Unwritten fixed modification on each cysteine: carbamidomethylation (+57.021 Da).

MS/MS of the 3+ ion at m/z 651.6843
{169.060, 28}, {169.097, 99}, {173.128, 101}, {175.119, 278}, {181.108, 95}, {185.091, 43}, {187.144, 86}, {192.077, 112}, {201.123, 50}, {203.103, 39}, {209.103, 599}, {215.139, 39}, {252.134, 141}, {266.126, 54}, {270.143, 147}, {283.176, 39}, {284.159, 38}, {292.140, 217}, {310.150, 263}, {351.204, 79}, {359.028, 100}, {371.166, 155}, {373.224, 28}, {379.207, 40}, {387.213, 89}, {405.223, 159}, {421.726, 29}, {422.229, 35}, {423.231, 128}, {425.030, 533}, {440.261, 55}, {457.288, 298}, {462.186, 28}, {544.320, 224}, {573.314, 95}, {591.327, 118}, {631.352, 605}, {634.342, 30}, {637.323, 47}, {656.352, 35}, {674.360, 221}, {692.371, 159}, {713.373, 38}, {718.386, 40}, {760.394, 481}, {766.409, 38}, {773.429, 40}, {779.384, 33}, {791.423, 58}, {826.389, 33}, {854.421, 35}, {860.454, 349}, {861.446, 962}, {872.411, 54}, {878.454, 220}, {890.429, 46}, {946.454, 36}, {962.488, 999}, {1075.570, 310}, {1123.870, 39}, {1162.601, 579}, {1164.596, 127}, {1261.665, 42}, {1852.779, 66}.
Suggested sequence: AHTLPATVSLTTESSPGKR
Confidence in the match: near certain
Mods: none
Formula: C83H141N25O29
Mass error: -0.8 ppm
Intensity explained: 78%
Backbone bonds with an ion: 14 of 18
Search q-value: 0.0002
Residues whose order the peaks leave open: A1-H2, P5-A6, P16-K18
Peak labels: y9+ (962.488), y8+ (861.446), y6+ (631.352), b2+ (209.103), y11+ (1162.601), y7+ (760.394), b9-H2O+ (860.454), y10+ (1075.570), y4+ (457.288), y1+ (175.119), b3+ (310.150), y5+ (544.320), b7-H2O+ (674.360), b3-H2O+ (292.140), b7+ (692.371), b4-H2O+ (405.223), int PAT (270.143), int PAT-H2O (252.134), b4+ (423.231), b6+ (591.327), int TV-CO (173.128), int PA (169.097), b6-H2O+ (573.314), a2+ (181.108), b8-H2O++ (387.213), int TL-CO (187.144), y4-NH3+ (440.261), int TV (201.123), int SP (185.091), y12+ (1261.665), b8-H2O+ (773.429), int TT (203.103), int PGK (283.176), int TL (215.139)

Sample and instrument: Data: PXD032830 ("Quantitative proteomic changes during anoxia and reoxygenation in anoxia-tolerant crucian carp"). Conditions of this sample: organism: Carassius carassius. enzyme=trypsin. The measurements were made on Q Exactive.